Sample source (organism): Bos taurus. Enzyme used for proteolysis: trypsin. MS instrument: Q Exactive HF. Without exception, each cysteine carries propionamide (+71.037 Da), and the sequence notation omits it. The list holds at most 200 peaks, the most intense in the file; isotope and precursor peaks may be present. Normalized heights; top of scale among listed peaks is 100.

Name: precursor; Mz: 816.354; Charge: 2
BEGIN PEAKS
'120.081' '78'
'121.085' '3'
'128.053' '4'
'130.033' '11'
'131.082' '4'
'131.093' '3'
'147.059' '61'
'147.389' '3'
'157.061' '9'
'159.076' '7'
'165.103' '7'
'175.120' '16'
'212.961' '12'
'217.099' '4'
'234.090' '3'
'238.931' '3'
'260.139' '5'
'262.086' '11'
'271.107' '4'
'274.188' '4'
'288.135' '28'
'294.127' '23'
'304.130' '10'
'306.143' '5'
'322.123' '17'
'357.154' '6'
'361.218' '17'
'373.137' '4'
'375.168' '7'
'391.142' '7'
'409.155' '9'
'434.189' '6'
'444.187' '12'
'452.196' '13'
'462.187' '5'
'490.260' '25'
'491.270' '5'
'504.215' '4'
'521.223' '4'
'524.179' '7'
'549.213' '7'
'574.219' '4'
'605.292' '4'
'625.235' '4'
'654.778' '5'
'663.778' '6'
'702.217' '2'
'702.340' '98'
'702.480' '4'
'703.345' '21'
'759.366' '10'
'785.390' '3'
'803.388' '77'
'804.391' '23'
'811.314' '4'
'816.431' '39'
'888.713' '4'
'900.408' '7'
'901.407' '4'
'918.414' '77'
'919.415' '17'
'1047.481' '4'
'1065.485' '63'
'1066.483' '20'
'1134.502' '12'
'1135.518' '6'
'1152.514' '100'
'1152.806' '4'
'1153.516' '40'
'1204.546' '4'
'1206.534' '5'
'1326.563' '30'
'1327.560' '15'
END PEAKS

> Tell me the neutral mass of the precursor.
M = (m/z − 1.00728) × 2 = 1630.693 Da.

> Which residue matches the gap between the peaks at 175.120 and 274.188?
Subtraction gives 99.068, which matches the residue mass of valine (V) (99.068).

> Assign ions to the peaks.
175.12: y1 +R; 274.19: y2 +V; 361.22: y3 +S; 490.26: y4 +E; 605.29: y5 +D; 702.34: y6 +P; 803.39: y7 +T; 918.41: y8 +D; 1065.49: y9 +F; 1152.51: y10 +S; 1326.56: y11 +C; 663.78: y11(2+); 159.08: b2 +GT; 306.14: b3 +F; 900.41: y8-H2O; 1047.48: y9-H2O; 1134.50: y10-H2O; 654.78: y11-H2O(2+); 288.14: b3-H2O; 549.21: b5-H2O; 811.31: b7-H2O; 131.08: a2; 234.09: int(CS-CO); 262.09: int(CS); 294.13: int(FC-CO); 322.12: int(FC); 391.14: int(FCS-H2O); 409.16: int(FCS); 524.18: int(CSFD); 120.08: Imm-F; 121.09: Imm-F 13C; 703.35: y6 13C; 804.39: y7 13C; 901.41: y8-H2O 13C; 919.42: y8 13C; 1066.48: y9 13C; 1153.52: y10 13C; 1327.56: y11 13C

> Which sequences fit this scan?
GTFCSFDTPDESVR
Conf.: 99%

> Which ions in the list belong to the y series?
y1, y2, y3, y4, y5, y6, y7, y8, y9, y10 and y11.

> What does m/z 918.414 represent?
The signal at m/z 918.414 is annotated y8: the last 8 residues (DTPDESVR), charge 1+.

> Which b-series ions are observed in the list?
b2 and b3.